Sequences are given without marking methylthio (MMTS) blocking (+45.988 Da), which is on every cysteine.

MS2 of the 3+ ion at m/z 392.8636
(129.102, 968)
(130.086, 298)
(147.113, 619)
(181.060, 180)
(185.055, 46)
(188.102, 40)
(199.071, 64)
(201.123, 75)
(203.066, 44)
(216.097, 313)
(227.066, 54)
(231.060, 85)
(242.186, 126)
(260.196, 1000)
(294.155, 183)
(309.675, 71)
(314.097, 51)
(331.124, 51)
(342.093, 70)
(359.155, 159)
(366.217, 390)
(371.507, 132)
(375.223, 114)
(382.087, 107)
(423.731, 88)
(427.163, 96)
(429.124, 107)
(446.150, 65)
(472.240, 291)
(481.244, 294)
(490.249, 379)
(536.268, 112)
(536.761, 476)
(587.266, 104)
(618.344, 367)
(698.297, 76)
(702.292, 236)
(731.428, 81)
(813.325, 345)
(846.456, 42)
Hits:
  SQDDLKDDLK 99%
Molecular formula: C48H81N13O21; Monoisotopic mass: 1175.5670 Da; Mass error: +1.7 ppm; Share of listed intensity explained: 80%; Cleavages seen: 8 of 9; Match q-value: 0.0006
Annotation:
(129.102, 968) (y1-H2O)
(130.086, 298) (y1-NH3)
(147.113, 619) (y1)
(181.060, 180) (none)
(185.055, 46) (none)
(188.102, 40) (a2)
(199.071, 64) (b2-NH3)
(201.123, 75) (none)
(203.066, 44) (internal DD-CO)
(216.097, 313) (b2)
(227.066, 54) (none)
(231.060, 85) (internal DD)
(242.186, 126) (y2-H2O)
(260.196, 1000) (y2)
(294.155, 183) (none)
(309.675, 71) (y5^2+)
(314.097, 51) (b3-NH3)
(331.124, 51) (b3)
(342.093, 70) (none)
(359.155, 159) (internal KDD)
(366.217, 390) (y6^2+)
(371.507, 132) (none)
(375.223, 114) (y3)
(382.087, 107) (none)
(423.731, 88) (y7^2+)
(427.163, 96) (none)
(429.124, 107) (b4-NH3)
(446.150, 65) (b4)
(472.240, 291) (y4-H2O)
(481.244, 294) (y8^2+)
(490.249, 379) (y4)
(536.268, 112) (y9-H2O^2+)
(536.761, 476) (y9-NH3^2+)
(587.266, 104) (none)
(618.344, 367) (y5)
(698.297, 76) (none)
(702.292, 236) (none)
(731.428, 81) (y6)
(813.325, 345) (none)
(846.456, 42) (y7)

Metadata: The digesting enzyme was trypsin. Fragment ions were generated by HCD.